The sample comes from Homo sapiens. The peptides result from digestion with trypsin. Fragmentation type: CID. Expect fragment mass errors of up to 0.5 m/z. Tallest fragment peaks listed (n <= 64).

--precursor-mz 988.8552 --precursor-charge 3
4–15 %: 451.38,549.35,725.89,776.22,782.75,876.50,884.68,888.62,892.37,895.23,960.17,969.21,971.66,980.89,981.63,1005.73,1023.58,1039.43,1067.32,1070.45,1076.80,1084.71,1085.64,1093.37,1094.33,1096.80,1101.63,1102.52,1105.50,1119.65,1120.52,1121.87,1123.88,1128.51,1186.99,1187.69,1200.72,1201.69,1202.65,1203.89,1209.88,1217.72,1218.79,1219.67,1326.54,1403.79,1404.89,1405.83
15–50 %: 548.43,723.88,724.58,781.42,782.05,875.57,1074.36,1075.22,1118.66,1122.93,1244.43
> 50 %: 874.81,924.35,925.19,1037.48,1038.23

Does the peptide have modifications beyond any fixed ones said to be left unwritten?
Yes, it is modified: a TMTpro tag on K23.

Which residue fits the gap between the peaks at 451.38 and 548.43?
That is a gap of 97.05, so it matches proline (P) (residue mass 97.05).

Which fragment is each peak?
451.38 (y1 +K[TMTpro]); 548.43 (y2 +P); 781.42 (y11 2+); 874.81 (y12 2+ +W); 924.35 (y13 2+ +V); 980.89 (y14 2+ +I); 1037.48 (y15 2+ +L); 1186.99 (y18 2+ +EGI); 892.37 (b8); 1118.66 (b10 +LI); 1217.72 (b11 +V); 1403.79 (b12 +W); 1101.63 (b10-NH3); 549.35 (y2 M+1); 1102.52 (b10-NH3 M+1); 1119.65 (b10 M+1)

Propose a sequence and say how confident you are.
DSLYNEGILIVWDPSVYHSDIPK[TMTpro], probability 99%

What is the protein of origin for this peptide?
Beta-galactoside alpha-2,6-sialyltransferase 1 (ST6GAL1, P15907), residues 246 to 268.

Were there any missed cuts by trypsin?
It has none.